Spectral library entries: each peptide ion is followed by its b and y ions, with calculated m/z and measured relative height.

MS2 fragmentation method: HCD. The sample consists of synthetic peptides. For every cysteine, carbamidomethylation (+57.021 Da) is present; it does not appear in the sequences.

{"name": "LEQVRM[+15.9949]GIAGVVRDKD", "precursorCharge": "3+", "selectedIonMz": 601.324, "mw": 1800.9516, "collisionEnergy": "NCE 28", "Mz": [243.13, 371.19, 394.72, 415.71, 430.24, 472.26, 507.77, 536.28, 632.34, 666.86, 716.39, 731.40, 770.92, 780.42, 788.43, 830.42, 844.94, 859.46, 943.50], "height": [50, 14, 21, 29, 43, 29, 14, 14, 29, 21, 29, 7, 14, 100, 64, 29, 43, 86, 14], "label": ["b2", "b3", "y7++", "b7++", "y8++", "b8++", "b9++", "b10++", "y5", "y12++", "y13++", "y6", "b14++", "y14++", "y7", "b7", "y15++", "y8", "b8"]}

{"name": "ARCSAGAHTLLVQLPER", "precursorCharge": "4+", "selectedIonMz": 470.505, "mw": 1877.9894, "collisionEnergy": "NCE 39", "Mz": [175.12, 201.11, 257.65, 304.16, 401.21, 406.19, 456.71, 513.25, 514.30, 569.79, 603.27, 619.33, 642.36, 674.30, 811.36], "height": [59, 9, 2, 12, 86, 45, 100, 43, 24, 30, 3, 4, 13, 25, 2], "label": ["y1", "y3++", "y4++", "y2", "y3", "b8++", "b9++", "b10++", "y4", "b11++", "b6", "b12++", "y5", "b7", "b8"]}

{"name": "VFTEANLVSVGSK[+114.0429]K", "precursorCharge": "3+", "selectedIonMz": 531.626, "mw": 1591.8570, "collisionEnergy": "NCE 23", "Mz": [147.11, 247.14, 316.69, 348.19, 360.21, 389.25, 409.74, 476.28, 523.30, 533.30, 548.27, 558.82, 623.34, 632.37, 662.31, 673.87, 719.40, 747.40, 775.40, 818.47, 874.47, 931.56, 961.50, 1045.60, 1116.64], "height": [2, 24, 6, 2, 13, 2, 5, 9, 2, 62, 1, 6, 6, 17, 15, 83, 100, 23, 29, 11, 3, 2, 2, 1, 1], "label": ["y1", "b2", "y5++", "b3", "y6++", "y2", "y7++", "y3", "y9++", "y4", "b5", "y10++", "y11++", "y5", "b6", "y12++", "y6", "y13++", "b7", "y7", "b8", "y8", "b9", "y9", "y10"]}

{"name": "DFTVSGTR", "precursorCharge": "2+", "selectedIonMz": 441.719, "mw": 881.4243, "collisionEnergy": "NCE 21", "Mz": [175.12, 263.10, 310.67, 333.19, 364.15, 384.21, 420.22, 463.22, 519.29, 550.25, 620.34], "height": [1, 39, 7, 15, 23, 3, 79, 3, 48, 2, 100], "label": ["y1", "b2", "y6++", "y3", "b3", "y7++", "y4", "b4", "y5", "b5", "y6"]}

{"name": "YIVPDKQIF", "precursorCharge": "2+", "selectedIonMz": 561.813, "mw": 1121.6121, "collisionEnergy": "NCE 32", "Mz": [166.09, 277.15, 279.17, 374.21, 376.22, 407.23, 423.74, 535.32, 650.35, 716.40, 747.40, 844.46, 846.47, 957.54], "height": [26, 100, 3, 20, 7, 3, 2, 8, 5, 1, 59, 15, 27, 2], "label": ["y1", "b2", "y2", "y6++", "b3", "y3", "y7++", "y4", "y5", "b6", "y6", "b7", "y7", "b8"]}

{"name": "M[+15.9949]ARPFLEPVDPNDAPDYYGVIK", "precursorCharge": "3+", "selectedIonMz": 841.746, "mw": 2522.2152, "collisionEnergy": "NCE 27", "Mz": [147.11, 260.20, 366.70, 375.18, 416.29, 431.22, 477.75, 479.74, 513.27, 579.35, 586.79, 619.30, 676.33, 732.39, 733.84, 742.41, 749.85, 785.37, 831.90, 857.44, 861.43, 954.49, 958.48, 1025.53, 1057.55, 1075.03, 1140.56, 1172.58, 1254.60, 1351.65, 1466.68, 1569.74], "height": [9, 8, 2, 5, 7, 9, 14, 11, 2, 7, 3, 6, 51, 18, 10, 12, 2, 8, 11, 6, 100, 88, 3, 24, 33, 2, 19, 75, 10, 32, 11, 2], "label": ["y1", "y2", "b6++", "b3", "y4", "b7++", "y8++", "b8++", "y9++", "y5", "b10++", "b5", "y12++", "b6", "y13++", "y6", "b13++", "b14++", "y15++", "y7", "b7", "y8", "b8", "y9", "b9", "y19++", "y10", "b10", "y11", "y12", "y13", "b14"]}